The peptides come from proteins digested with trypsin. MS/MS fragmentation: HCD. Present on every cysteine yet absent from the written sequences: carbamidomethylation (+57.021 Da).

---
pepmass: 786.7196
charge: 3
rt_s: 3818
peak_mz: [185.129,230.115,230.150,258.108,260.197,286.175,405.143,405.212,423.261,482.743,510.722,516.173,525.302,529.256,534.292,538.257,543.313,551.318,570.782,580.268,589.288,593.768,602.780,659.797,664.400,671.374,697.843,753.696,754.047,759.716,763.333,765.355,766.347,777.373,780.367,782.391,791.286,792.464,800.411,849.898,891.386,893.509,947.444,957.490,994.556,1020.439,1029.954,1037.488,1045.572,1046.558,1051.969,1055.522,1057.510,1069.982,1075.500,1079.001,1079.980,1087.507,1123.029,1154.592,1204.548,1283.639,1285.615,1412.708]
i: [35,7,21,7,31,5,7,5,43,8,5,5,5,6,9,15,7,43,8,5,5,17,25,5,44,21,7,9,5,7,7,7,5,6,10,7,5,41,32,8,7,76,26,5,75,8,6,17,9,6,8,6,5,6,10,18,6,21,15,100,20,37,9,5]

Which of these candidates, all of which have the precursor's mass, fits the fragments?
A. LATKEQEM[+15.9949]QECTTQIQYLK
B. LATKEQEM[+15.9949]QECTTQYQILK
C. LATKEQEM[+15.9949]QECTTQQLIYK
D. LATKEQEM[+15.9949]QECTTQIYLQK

Choose A, LATKEQEM[+15.9949]QECTTQIQYLK. Looking at matched b and y ions, we get 21 for A, 19 for B, 19 for C and 19 for D.

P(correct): 0.99
Peak annotations: y2+ = 260.197 | y3+ = 423.261 | y4+ = 551.318 | y5+ = 664.400 | y6+ = 792.464 | y7+ = 893.509 | y8+ = 994.556 | y9+ = 1154.592 | y10+ = 1283.639 | y17++ = 1087.507 | y18++ = 1123.029 | b2+ = 185.129 | b3+ = 286.175 | b5+ = 543.313 | b6+ = 671.374 | b7+ = 800.411 | b8+ = 947.444 | b9+ = 1075.500 | b9++ = 538.257 | b10+ = 1204.548 | b10++ = 602.780 | y4-NH3+ = 534.292 | y11-NH3++ = 697.843 | y17-NH3++ = 1079.001 | b5-H2O+ = 525.302 | b9-H2O+ = 1057.510 | b9-H2O++ = 529.256 | b10-H2O++ = 593.768 | int TQ = 230.115 | int TK = 230.150 | int EQ = 258.108 | int QEM[+15.9949] = 405.143 | int IQY = 405.212